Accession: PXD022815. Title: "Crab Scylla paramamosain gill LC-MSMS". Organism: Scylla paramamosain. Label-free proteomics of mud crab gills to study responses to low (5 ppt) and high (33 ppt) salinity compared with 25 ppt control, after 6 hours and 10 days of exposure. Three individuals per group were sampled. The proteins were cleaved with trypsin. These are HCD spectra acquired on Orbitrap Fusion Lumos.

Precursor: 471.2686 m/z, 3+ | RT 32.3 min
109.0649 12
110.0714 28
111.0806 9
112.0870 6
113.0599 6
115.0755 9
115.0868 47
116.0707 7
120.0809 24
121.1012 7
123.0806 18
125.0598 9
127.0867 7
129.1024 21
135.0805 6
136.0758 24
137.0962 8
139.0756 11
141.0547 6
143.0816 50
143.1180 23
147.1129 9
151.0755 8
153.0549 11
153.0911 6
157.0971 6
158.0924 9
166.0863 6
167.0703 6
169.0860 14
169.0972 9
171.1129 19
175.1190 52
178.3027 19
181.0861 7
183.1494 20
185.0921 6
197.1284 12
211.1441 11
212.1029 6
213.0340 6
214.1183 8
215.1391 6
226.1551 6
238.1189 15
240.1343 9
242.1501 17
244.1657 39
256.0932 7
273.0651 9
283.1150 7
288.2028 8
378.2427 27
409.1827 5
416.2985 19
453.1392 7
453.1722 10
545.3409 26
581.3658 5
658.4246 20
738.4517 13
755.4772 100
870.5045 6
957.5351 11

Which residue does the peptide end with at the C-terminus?
Arginine (R).

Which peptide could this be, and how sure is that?
AAVAAASDPLEKLR
How sure: very high

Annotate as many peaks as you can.
* 112.0870 = imm(R-17)
* 115.0868 = a2
* 143.0816 = b2
* 143.1180 = internal AV-28
* 158.0924 = y1-17
* 171.1129 = internal AV
* 175.1190 = y1
* 183.1494 = internal PL-28
* 211.1441 = internal PL
* 214.1183 = internal AAA
* 242.1501 = b3
* 288.2028 = y2
* 378.2427 = y6^2
* 416.2985 = y3
* 545.3409 = y4
* 581.3658 = internal PLEKL
* 658.4246 = y5
* 738.4517 = y6-17
* 755.4772 = y6
* 870.5045 = y7
* 957.5351 = y8

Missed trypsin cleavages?
n = 1; after K12.

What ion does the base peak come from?
m/z 755.4772 = y6; the last 6 residues (PLEKLR), charge 1+.

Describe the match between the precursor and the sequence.
From the calculated m/z, 471.2683, an error of +0.6 ppm follows.

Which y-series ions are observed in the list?
y1, y2, y3, y4, y5, y6, y7 and y8.